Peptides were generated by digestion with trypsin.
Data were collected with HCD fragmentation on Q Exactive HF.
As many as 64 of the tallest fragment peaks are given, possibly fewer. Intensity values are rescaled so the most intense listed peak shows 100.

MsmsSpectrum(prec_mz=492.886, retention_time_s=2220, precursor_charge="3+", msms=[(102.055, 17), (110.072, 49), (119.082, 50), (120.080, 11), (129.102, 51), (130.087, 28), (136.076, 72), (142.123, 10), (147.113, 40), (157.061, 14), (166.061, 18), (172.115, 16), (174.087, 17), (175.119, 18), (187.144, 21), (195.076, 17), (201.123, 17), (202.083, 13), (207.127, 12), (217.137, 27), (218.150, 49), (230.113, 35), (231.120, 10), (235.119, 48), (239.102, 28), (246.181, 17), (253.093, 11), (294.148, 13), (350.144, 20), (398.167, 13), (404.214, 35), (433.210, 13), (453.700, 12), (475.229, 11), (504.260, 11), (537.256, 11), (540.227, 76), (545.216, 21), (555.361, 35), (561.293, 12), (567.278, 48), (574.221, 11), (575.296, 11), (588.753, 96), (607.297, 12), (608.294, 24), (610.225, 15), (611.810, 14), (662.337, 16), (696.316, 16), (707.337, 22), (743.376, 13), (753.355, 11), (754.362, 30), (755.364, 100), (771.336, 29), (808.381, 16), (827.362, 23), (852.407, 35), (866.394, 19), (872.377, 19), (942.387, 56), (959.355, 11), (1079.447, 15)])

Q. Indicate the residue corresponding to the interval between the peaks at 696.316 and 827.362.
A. The gap amounts to 131.046; the matching residue is methionine (M) at residue mass 131.040.

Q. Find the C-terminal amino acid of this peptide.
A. Lysine (K)

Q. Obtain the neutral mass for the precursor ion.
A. 1475.636 Da [(m/z − 1.00728) × 3].

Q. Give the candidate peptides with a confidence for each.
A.
#1 NSVPHDMEYGEAK: 99%

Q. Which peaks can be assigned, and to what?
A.
102.055 E immonium
110.072 H immonium
129.102 y1-H2O
130.087 y1-NH3
136.076 Y immonium
147.113 y1
174.087 a2
201.123 y2-NH3
202.083 b2
218.150 y2
350.144 internal-PHD
404.214 y4
540.227 y9^2
567.278 y5
588.753 y10^2
610.225 internal-PHDME
696.316 y6
827.362 y7
942.387 y8
1079.447 y9

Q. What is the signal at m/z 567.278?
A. m/z 567.278 is identified as y5, representing the last 5 residues (YGEAK), charge 1+.

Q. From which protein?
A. Uncharacterized protein (PBR_0667, D8DZR0), residues 265 to 277.